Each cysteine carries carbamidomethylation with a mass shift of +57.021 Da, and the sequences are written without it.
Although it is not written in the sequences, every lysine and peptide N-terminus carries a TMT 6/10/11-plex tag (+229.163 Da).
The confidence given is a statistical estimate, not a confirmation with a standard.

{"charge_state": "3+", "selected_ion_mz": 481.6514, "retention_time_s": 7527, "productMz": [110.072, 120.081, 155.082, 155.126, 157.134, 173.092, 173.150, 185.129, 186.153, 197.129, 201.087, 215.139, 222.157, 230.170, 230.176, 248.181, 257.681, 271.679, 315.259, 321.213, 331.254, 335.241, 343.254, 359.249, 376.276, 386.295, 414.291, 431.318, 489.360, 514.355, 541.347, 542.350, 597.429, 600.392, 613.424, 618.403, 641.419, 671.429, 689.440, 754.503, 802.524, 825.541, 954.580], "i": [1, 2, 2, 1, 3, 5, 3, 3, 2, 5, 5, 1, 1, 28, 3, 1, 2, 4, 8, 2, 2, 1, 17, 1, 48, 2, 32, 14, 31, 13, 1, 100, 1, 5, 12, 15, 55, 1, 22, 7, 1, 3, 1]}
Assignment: LAARLEALK (about even); else LAARLAELK (less likely)
The peaks leave doubt about the order of one residue pair.
Neutral mass: 1441.932 Da
Explained peaks under the best match:
376.276  y1 +K
489.360  y2 +L
689.440  y4 +EA
802.524  y5 +L
343.254  b1 +L
414.291  b2 +A
359.249  y1-NH3
671.429  y4-H2O
315.259  a1
386.295  a2
157.134  AL-CO internal
173.092  EA-CO internal
185.129  AL internal
201.087  EA internal
230.170  cleaved tag

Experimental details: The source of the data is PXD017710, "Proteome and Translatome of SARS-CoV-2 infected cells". Taxon: Homo sapiens. Sample conditions: run type: fraction series; material: cells; fraction: 7. Enzyme used for proteolysis: trypsin. MS instrument: Q Exactive HF | fragmentation: HCD.